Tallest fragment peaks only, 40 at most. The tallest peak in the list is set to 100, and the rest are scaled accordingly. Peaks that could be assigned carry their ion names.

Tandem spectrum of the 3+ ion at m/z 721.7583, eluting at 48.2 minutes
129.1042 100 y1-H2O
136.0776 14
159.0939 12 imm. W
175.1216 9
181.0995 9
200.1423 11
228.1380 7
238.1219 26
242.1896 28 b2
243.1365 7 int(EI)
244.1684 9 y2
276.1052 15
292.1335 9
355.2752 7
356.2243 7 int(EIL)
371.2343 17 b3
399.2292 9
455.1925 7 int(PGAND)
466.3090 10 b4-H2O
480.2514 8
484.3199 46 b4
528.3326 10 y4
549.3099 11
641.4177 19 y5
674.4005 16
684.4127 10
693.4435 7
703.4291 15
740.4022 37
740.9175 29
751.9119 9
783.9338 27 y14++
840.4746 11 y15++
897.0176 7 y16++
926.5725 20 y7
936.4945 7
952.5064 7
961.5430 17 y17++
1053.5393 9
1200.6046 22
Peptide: IKEILSPGANDVWVIQRPK, probability 99%
Modifications: none
Precursor error: +14.7 ppm
Bond coverage: 8 of 18
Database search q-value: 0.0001
Species: Carnobacterium divergens
Measured neutral mass: 2162.253 Da
Order not fixed by the main ion series: I1-K2, S6-V12, W13-V14, Q16-R17, P18-K19

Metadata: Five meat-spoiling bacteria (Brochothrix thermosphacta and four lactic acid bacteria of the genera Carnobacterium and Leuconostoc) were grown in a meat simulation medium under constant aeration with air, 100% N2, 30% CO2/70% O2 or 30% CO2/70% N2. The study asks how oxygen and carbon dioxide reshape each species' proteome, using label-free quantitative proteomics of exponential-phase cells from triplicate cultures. The sample: material: bacterial cells; medium: meat simulation medium; time: exponential growth phase. enzyme=trypsin. The instrument was Q Exactive HF-X, and the fragmentation method was HCD.